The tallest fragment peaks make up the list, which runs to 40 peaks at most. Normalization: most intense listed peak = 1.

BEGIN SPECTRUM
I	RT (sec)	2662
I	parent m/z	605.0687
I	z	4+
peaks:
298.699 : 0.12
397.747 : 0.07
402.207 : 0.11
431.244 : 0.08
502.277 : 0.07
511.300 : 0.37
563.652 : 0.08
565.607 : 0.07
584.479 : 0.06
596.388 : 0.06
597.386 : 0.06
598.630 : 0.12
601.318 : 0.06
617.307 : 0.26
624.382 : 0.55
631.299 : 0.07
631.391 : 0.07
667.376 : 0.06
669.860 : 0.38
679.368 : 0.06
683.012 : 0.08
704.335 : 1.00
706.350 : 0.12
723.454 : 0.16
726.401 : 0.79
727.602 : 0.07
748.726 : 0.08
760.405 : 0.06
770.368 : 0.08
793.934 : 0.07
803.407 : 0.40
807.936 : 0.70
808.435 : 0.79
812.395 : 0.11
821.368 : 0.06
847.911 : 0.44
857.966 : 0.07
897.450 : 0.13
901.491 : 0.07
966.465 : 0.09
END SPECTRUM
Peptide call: SRLPGIVAEGRSDLYVSDAFHK (prob. 99%)
Mods: none
Mass error: -1.7 ppm
Cleavages seen: 11 of 21
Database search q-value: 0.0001
Protein's organism: Bos taurus
Measured neutral mass: 2416.246 Da
What each peak is: 704.335 y6+, 726.401 b14++, 808.435 b15++ iso1, 807.936 b15++, 624.382 b6+, 847.911 y15++, 803.407 y7+, 669.860 b13++, 511.300 b5+, 617.307 y5+, 723.454 b7+, 897.450 y16++, 598.630 y16+++, 402.207 y7++, 812.395 y14++, 966.465 y8+, 431.244 y3+, 397.747 b8++, 565.607 y15+++, 502.277 y4+, 596.388 a6+

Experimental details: The origin of the sample is Bos taurus. Sample conditions: material: feces; setting: rewilded free-ranging herd, forest and coastal foraging; extract: microbial cell protein, in-gel tryptic digest. Proteolysis was carried out with trypsin. Measured on timsTOF Pro.